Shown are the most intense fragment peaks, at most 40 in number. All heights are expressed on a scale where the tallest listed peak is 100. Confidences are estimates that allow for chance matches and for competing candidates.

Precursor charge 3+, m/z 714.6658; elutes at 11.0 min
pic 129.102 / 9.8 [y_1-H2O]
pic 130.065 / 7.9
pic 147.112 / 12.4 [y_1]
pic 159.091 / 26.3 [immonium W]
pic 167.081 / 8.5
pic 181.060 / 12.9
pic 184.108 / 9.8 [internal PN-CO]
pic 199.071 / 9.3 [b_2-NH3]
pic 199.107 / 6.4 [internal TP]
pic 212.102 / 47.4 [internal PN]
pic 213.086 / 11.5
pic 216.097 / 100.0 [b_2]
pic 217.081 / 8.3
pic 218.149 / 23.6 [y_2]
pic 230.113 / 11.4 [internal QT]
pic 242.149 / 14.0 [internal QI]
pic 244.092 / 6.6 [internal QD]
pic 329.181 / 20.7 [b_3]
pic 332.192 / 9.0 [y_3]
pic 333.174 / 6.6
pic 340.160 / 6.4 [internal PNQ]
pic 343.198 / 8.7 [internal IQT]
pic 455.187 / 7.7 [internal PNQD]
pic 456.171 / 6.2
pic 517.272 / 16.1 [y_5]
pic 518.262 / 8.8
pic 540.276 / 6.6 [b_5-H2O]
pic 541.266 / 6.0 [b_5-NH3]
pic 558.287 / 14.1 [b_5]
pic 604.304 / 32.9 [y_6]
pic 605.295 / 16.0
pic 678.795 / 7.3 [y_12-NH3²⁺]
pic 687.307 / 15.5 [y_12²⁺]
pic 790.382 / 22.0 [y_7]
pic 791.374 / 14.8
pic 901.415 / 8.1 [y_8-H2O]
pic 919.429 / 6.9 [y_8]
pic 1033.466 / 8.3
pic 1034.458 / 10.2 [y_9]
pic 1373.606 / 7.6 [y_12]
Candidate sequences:
#1 SQIQTPNPNQDQ(deam)WSGQNAK [45%]
#2 SQIQTPNPN(deam)QDQWSGQNAK [35%]
#3 SQIQTPNPNQ(deam)DQWSGQNAK [20%]
From protein: Semenogelin-2 (SEMG2, Q02383) | Residues: 506-524

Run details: The biological source of the sample is Homo sapiens. Experimental condition: material: seminal plasma. Enzyme used for proteolysis: trypsin. Note that fragmentation was by HCD.